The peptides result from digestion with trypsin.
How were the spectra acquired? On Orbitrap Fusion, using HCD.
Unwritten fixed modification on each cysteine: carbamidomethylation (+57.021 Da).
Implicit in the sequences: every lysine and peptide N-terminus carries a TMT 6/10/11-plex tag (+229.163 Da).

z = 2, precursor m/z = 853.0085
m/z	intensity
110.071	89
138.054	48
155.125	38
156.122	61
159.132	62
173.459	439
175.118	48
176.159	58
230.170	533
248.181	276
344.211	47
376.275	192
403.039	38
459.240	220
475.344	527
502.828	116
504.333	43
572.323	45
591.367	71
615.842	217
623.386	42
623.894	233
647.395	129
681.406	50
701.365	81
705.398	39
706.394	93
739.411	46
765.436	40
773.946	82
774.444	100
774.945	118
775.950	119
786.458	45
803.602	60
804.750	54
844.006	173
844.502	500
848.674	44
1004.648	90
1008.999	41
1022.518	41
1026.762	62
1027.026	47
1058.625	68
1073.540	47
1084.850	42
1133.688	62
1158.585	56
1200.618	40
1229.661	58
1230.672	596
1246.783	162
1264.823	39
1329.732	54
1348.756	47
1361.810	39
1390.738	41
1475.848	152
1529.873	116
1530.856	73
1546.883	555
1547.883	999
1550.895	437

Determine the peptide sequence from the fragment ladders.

Neutral precursor mass: 1704.002 Da, from m/z 853.0085 at charge 2+.

y ions read from the C-terminal end; the starting point is water plus a proton (19.018):
y1 376.275: +357.257 = K(+229.16)
y2 475.344: +99.069 = V
y4 647.395: +172.051 = perhaps D + G (order unknown)
y5 1004.648: +357.253 = K(+229.16)
y6 1133.688: +129.040 = E
y7 1246.783: +113.095 = L/I
y8 1361.810: +115.027 = D
Remainder from the last y ion to MH+: 343.20 = N with the terminal +229.16

b ladder from the N-terminus, baseline proton = 1.007:
b1 344.211: +343.204 = N with the terminal +229.16
b2 459.240: +115.029 = D
b3 572.323: +113.083 = L/I
b4 701.365: +129.042 = E
b5 1058.625: +357.260 = K(+229.16)
b7 1230.672: +172.047 = perhaps D + G (order unknown)
b8 1329.732: +99.060 = V
Last b ion to whole peptide (MH+, less water): 357.27 = K(+229.16)

Together the steps give NDLEK[gap 172.047]VK, with each open stretch written as its mass. Mass does not tell L from I, so L stands for either.

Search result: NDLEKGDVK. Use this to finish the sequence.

172.047: GD, 172.048 by calculation
The peptide's calculated mass is 1704.003 Da.

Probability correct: 0.99
Fragment ions: 230.170: cleaved tag; 344.211: b1; 376.275: y1; 459.240: b2; 475.344: y2; 502.828: y5++; 572.323: b3; 615.842: b7++; 623.894: y7++; 647.395: y4; 681.406: y8++; 701.365: b4; 844.006: p-H2O++; 844.502: p-NH3++; 1004.648: y5; 1058.625: b5; 1133.688: y6; 1230.672: b7; 1246.783: y7; 1329.732: b8; 1361.810: y8